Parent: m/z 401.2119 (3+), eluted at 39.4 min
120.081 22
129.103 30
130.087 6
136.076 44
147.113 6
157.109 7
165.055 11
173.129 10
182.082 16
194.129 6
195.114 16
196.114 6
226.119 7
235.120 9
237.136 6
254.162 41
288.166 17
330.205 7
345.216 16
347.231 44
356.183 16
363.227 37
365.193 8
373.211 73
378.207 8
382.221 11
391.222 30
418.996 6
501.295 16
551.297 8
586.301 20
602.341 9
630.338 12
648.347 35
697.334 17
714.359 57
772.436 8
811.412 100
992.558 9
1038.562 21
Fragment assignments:
| m/z | ion |
|---|---|
| 182.082 | y1 |
| 586.301 | y4 |
| 714.359 | y5 |
| 811.412 | y6 |
| 254.162 | b2 |
| 391.222 | b3 |
| 196.114 | b3 2+ |
| 772.436 | b6 |
| 697.334 | y5-NH3 |
| 237.136 | b2-NH3 |
| 373.211 | b3-H2O |
| 378.207 | b6-NH3 2+ |
| 363.227 | a3 |
| 226.119 | internal PQ |
| 235.120 | internal PH |
| 382.221 | internal PQR |
| 630.338 | internal PQRFT |
| 120.081 | imm F |
| 136.076 | imm Y |
Ranking:
1. RPHPQRFTY	very strong
Chemical formula: C55H80N18O13
Precursor error: -1.1 ppm
Matched intensity: 63%
Protein: E3 ubiquitin/ISG15 ligase TRIM25 (TRIM25, Q14258)
Species: Homo sapiens
Precursor neutral mass: 1200.614 Da
Order not shown by the fragments: R1-P2, F7-T8

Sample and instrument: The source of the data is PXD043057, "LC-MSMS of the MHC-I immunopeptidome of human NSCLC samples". Sample source (organism): Homo sapiens. Sample conditions: material: lung tumor tissue; clinical group: non-small cell lung carcinoma; extract: MHC class I immunoprecipitation (W6/32), eluted peptides. A protease was not used on the sample before the peptides were measured. Instrument for these spectra: orbitrap.